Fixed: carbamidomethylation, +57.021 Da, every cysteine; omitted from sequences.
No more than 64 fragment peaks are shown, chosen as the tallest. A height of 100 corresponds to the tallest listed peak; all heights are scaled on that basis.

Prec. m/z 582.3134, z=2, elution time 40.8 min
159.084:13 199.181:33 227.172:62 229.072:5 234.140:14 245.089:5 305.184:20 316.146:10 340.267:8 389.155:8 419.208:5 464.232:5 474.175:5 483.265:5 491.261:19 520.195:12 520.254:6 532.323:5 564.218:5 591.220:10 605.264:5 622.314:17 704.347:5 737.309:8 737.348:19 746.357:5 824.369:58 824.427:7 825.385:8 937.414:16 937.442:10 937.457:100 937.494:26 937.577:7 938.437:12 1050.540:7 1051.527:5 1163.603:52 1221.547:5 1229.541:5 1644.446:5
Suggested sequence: LLLSDMWASK
Match probability: 99%
Modifications: none
Molecular formula: C53H86N12O15S
Calculated monoisotopic mass: 1162.6056 Da
Mass error: +5.7 ppm
Intensity explained: 40%
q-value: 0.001
Protein match: Plakophilin-1 (Pkp1, P97350)
Measured neutral mass: 1162.612 Da
Stretches of unproven order: A8-K10
Assigned peaks: a2 at 199.181 | b2 at 227.172 | y3 at 305.184 | b3 at 340.267 | y4 at 491.261 | y5-NH3 at 605.264 | y5 at 622.314 | y6 at 737.348 | y7 at 824.369 | y8 at 937.442 | y9 at 1050.540

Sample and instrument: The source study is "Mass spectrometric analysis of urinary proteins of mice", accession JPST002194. Organism: Mus musculus. Sample details: material: urine. The digestion used trypsin. Instrument: TripleTOF 5600.